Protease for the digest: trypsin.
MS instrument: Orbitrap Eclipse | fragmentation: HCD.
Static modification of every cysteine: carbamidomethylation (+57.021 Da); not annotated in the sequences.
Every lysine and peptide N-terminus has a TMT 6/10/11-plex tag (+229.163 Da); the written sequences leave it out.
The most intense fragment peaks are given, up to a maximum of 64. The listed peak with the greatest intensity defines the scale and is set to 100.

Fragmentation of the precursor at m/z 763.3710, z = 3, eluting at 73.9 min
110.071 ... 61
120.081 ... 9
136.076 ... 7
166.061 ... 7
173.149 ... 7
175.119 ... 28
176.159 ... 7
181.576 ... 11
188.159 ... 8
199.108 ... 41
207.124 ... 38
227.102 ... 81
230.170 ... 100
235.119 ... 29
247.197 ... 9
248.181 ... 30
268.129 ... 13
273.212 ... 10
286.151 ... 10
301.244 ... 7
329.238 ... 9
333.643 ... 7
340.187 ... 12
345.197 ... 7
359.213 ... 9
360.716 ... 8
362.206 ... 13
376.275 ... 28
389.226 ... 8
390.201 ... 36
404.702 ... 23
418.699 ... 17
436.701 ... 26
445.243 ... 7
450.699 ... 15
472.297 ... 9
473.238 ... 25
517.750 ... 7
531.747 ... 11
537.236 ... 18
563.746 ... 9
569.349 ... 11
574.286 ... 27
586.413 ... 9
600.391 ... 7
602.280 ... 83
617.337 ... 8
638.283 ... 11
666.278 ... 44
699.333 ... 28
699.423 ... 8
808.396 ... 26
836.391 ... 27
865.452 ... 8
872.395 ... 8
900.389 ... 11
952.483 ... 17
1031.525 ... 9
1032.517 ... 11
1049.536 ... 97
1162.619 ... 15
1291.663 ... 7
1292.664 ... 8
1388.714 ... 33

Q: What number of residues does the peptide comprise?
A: Its length is 17 residues.

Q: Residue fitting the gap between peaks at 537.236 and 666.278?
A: Between the peaks lies a gap of 129.042, matching glutamate (E), for which the residue mass is 129.043.

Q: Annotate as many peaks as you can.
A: 175.119 (y1 +R), 617.337 (y5), 865.452 (y7 +TF), 952.483 (y8 +S), 1049.536 (y9 +P), 1162.619 (y10 +I), 1291.663 (y11 +E), 1388.714 (y12 +P), 390.201 (b1 +C), 537.236 (b2 +M(+15.99)), 666.278 (b3 +E), 900.389 (b5 +PH), 450.699 (b5²⁺), 563.746 (b7²⁺ +PE), 836.391 (b12²⁺), 286.151 (y2-NH3), 1031.525 (y9-H2O), 1032.517 (y9-NH3), 473.238 (b2-CH4SO), 602.280 (b3-CH4SO), 699.333 (b4-CH4SO), 362.206 (a1), 638.283 (a3), 872.395 (a5), 340.187 (int. PEI), 110.071 (imm H), 120.081 (imm F), 230.170 (whole tag), 1292.664 (y11 iso1)

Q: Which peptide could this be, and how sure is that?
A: CM(+15.99)EPHPEIPSTFNSLQR (confidence 0.99)

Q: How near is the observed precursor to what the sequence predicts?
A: Expected m/z 763.3716; deviation -0.7 ppm.

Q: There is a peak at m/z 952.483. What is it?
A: At m/z 952.483 the ion is y8, which denotes the last 8 residues (STFNSLQR), charge 1+.

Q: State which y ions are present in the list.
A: y1, y5, y7, y8, y9, y10, y11 and y12.

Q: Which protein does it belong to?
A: ADP-ribosylhydrolase ARH3 (Adprs, Q8CG72), residues 293 to 309.